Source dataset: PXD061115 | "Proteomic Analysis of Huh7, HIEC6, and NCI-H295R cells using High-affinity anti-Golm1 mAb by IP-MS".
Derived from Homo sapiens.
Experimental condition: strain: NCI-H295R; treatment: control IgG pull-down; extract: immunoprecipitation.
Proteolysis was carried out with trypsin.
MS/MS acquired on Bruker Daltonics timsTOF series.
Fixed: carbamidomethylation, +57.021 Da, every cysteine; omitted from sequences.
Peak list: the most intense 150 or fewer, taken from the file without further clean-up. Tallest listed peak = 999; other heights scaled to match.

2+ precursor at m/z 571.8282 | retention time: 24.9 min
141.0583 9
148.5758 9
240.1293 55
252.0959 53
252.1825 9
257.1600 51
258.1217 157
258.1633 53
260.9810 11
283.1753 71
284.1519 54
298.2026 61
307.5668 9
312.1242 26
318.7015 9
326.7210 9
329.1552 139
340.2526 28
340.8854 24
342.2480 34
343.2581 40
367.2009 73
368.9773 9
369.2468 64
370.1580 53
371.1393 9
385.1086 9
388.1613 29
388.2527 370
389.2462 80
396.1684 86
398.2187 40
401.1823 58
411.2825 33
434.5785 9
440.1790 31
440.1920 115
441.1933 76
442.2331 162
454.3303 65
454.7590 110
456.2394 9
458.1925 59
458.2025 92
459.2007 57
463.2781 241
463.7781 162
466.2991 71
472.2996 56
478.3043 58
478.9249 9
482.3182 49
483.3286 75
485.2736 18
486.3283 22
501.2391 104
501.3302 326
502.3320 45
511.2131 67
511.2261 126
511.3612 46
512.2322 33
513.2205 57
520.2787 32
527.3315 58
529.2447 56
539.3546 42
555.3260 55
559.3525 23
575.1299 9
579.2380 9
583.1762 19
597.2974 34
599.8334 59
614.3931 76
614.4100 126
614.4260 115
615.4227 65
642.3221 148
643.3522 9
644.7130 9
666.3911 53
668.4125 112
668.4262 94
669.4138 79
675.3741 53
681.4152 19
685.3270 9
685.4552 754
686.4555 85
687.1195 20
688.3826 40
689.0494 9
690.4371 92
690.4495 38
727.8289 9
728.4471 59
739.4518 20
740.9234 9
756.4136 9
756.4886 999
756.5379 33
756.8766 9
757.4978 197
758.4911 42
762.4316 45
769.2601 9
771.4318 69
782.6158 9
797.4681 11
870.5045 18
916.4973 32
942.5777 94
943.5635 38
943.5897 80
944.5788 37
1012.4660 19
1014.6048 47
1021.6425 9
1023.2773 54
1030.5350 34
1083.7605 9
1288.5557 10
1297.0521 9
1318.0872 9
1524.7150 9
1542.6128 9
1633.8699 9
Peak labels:
ion	m/z
y2-H2O	257.1600
int AW	258.1217
int AAII	369.2468
y3	388.2527
b4-H2O	440.1920
b4	458.2025
y8-NH3^2+	463.2781
y8-NH3^2+ M+1	463.7781
y4-H2O	483.3286
y4	501.3302
y4 M+1	502.3320
b5-H2O	511.2261
b5-H2O M+1	512.2322
b5	529.2447
y5	614.4260
b6	642.3221
y6-NH3	668.4262
y6	685.4552
y6 M+1	686.4555
y7	756.4886
y7 M+1	757.4978
y8	942.5777
Possible sequences:
1. EAWAAIIIQK [99%]
Modified residues: none; Monoisotopic mass: 1141.6495 Da; Mass error: -6.7 ppm; Bond coverage: 6 of 9; Source protein: Unconventional myosin-Vc (MYO5C, Q9NQX4); Protein positions: 807-816; Species: Homo sapiens; Measured neutral mass: 1141.642 Da